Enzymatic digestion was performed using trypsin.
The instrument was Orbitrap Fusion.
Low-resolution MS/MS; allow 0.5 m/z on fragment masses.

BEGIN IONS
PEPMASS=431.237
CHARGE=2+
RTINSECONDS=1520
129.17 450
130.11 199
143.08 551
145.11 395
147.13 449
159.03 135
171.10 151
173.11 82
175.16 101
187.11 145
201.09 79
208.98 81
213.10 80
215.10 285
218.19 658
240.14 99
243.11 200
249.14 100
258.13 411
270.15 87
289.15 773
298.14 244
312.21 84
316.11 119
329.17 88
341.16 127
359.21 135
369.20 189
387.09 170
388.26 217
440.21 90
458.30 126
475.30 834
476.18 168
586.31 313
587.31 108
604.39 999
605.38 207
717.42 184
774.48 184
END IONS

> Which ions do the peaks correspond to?
147.13	y(1)
218.19	y(2)
289.15	y(3)
388.26	y(4)
475.30	y(5)
604.39	y(6)
717.42	y(7)
774.48	y(8)
145.11	b(2)
258.13	b(3)
387.09	b(4)
129.17	y(1)-H2O
201.09	y(2)-NH3
458.30	y(5)-NH3
240.14	b(3)-H2O
369.20	b(4)-H2O
359.21	y(7)++ or a(4)
476.18	y(5) iso1
605.38	y(6) iso1

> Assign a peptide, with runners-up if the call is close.
#1 SGLESVAAK 0.99

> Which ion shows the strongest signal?
The peak at m/z 604.39 is assigned to y(6), which represents the last 6 residues (ESVAAK), charge 1+.

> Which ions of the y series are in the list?
y1, y2, y3, y4, y5, y6, y7 and y8.

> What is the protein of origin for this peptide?
5-methyltetrahydropteroyltriglutamate--homocysteine methyltransferase (metE, A0R6Q9), residues 48 to 56.

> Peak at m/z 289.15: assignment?
The ion observed at m/z 289.15 is y(3). It represents the last 3 residues (AAK), charge 1+.